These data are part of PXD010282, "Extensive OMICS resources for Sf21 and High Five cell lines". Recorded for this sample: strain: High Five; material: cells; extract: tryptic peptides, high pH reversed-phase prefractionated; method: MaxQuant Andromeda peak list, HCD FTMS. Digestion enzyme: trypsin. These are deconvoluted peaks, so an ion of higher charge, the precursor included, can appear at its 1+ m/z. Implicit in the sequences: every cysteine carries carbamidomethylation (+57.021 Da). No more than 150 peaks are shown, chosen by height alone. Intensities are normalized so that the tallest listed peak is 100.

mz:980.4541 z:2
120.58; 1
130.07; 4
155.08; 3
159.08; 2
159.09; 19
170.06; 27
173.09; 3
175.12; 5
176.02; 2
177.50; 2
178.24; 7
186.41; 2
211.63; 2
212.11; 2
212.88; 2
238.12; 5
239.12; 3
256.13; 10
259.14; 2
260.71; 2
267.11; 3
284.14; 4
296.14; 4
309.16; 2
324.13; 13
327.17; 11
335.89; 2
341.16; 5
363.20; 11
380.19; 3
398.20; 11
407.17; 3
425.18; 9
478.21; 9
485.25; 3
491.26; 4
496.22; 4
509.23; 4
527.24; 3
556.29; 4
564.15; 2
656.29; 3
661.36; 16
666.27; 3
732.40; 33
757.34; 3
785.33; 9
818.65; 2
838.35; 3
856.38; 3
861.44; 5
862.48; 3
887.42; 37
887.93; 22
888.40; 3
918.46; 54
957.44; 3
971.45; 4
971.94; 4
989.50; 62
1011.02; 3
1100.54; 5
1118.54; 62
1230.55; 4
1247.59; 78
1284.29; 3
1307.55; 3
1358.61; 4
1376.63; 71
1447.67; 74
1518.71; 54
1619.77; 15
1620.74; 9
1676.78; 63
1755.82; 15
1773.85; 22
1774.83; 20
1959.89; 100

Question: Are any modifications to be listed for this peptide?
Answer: Negative.

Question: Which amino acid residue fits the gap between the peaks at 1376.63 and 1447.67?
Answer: The spacing comes out at 71.04. That corresponds to alanine (A), residue mass 71.04.

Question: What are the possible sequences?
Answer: WPGTAAEEEAGEAGLQSTR
How sure: 99%

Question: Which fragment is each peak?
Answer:
- int. PG, 155.08
- imm. W, 159.09
- int. TA, 173.09
- y1, 175.12
- int. PGT-H2O, 238.12
- int. PGT, 256.13
- b2, 284.14
- int. PGTA, 327.17
- b3, 341.16
- y3, 363.20
- int. PGTAA, 398.20
- y4, 491.26
- int. PGTAAE, 527.24
- y6, 661.36
- y7, 732.40
- y8, 861.44
- y18++, 887.42
- y18++ isotope, 887.93
- y9, 918.46
- precursor-H2O++, 971.45
- precursor-NH3++, 971.94
- y10, 989.50
- y11-H2O, 1100.54
- y11, 1118.54
- y12-NH3, 1230.55
- y12, 1247.59
- y13-H2O, 1358.61
- y13, 1376.63
- y14, 1447.67
- y15, 1518.71
- y17, 1676.78
- y18-H2O, 1755.82